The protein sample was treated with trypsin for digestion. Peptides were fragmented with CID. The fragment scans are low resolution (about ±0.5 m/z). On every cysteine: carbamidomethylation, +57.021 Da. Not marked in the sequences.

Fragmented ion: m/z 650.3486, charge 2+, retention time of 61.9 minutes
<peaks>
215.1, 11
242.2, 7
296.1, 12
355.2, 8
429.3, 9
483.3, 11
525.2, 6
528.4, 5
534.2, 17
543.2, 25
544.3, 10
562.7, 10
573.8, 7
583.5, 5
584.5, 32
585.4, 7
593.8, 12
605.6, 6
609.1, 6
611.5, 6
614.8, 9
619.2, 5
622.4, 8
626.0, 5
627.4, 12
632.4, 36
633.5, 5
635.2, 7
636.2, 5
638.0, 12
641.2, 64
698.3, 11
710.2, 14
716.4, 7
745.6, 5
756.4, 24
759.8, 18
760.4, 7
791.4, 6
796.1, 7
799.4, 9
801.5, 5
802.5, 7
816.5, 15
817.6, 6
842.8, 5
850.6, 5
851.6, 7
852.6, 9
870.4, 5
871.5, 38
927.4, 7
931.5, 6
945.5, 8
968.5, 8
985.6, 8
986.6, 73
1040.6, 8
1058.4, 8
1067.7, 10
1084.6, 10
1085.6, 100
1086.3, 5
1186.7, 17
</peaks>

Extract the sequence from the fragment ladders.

Given a precursor m/z of 650.3486 and a charge of 2+, the neutral mass equals 1298.683 Da.

We read the y series from the C-terminus, starting from water plus a proton (19.018):
y? 242.2: +223.2 = a gap, not read here
y? 355.2: +113.0 = L/I
y? 483.3: +128.1 = K/Q
y? 584.5: +101.2 = T
y? 756.4: +171.9 = maybe A + T, or D + G; order not shown
y? 871.5: +115.1 = D
y? 986.6: +115.1 = D
y? 1085.6: +99.0 = V
y? 1186.7: +101.1 = T
Subtract the last y ion from the whole peptide (MH+): 113.0 = L/I

Series: b; read from: N-terminus; start: a proton (1.007):
b2 215.1: +214.1 = maybe D + V, or L/I + T; order not shown
b4 429.3: +214.2 = maybe D + V, or L/I + T; order not shown
b5 544.3: +115.0 = D
b7 716.4: +172.1 = maybe A + T, or D + G; order not shown
b9 945.5: +229.1 = maybe D + N, or K/Q + T; order not shown
From the final b ion to the full peptide (MH+, water subtracted): 336.2 = a gap, not read here

Sequence with mass gaps: LTVDD(172.1 Da)T(K/Q)L(223.2 Da). Read L as L or I.

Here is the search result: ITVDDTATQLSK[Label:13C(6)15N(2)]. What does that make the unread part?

The gap of 172.1 is TA, calculated 172.085.
The gap of 223.2 is SK[Label:13C(6)15N(2)], calculated 223.141.
The peptide's calculated mass is 1298.681 Da.

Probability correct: 99%
Peak assignments:
242.2	y2
355.2	y3
483.3	y4
584.5	y5
756.4	y7
871.5	y8
986.6	y9
1085.6	y10
543.2	y10^2
1186.7	y11
593.8	y11^2
215.1	b2
429.3	b4
544.3	b5
716.4	b7
945.5	b9
968.5	y9-H2O
1067.7	y10-H2O
627.4	b6-H2O
698.3	b7-H2O
799.4	b8-H2O
927.4	b9-H2O
1040.6	b10-H2O
641.2	parent-H2O^2
585.4	y5 isotope